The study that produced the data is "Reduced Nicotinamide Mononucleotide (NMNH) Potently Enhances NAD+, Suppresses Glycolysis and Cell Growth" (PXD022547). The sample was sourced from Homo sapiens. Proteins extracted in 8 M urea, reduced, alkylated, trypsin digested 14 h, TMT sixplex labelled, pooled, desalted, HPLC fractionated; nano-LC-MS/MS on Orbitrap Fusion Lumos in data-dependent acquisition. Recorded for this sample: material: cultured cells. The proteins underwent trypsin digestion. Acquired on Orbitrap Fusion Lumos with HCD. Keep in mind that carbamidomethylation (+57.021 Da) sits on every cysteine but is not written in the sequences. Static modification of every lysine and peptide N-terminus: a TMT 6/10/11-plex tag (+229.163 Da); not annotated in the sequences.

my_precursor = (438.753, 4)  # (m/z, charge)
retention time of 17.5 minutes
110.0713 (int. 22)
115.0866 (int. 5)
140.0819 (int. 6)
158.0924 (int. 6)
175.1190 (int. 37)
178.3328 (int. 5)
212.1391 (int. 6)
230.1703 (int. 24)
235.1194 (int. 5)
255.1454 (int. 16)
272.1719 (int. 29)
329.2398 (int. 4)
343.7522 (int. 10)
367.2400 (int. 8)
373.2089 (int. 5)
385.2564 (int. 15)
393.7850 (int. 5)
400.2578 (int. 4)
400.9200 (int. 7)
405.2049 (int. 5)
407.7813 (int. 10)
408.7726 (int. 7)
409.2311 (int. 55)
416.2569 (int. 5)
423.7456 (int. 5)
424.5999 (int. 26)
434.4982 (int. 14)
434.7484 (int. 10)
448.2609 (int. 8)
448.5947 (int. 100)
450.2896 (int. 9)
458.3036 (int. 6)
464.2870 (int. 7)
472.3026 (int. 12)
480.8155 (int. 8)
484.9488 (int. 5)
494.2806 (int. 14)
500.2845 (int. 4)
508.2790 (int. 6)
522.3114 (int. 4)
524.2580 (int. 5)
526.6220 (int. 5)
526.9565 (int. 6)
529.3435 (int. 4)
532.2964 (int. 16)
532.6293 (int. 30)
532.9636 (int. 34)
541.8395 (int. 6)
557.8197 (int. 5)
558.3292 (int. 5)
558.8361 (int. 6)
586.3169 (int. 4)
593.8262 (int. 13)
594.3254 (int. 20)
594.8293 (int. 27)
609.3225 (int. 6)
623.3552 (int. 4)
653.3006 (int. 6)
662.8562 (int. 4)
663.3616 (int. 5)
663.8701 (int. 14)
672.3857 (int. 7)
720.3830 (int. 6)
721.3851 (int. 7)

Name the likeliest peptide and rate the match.
VKQEREDHPR [very high, 99%]

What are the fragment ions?
110.0713 immonium H, 158.0924 y1-NH3, 175.1190 y1, 230.1703 whole tag, 235.1194 internal HP, 255.1454 y2-NH3, 272.1719 y2, 329.2398 b1, 343.7522 b2^2, 367.2400 b5^3, 405.2049 y6^2, 407.7813 b3^2, 409.2311 y3, 434.4982 parent-NH3^4, 434.7484 parent-NH3^4 13C, 448.5947 b7^3, 472.3026 b4^2, 494.2806 b8^3, 524.2580 y4, 541.8395 b5-NH3^2, 653.3006 y5, 663.8701 b7-NH3^2, 672.3857 b7^2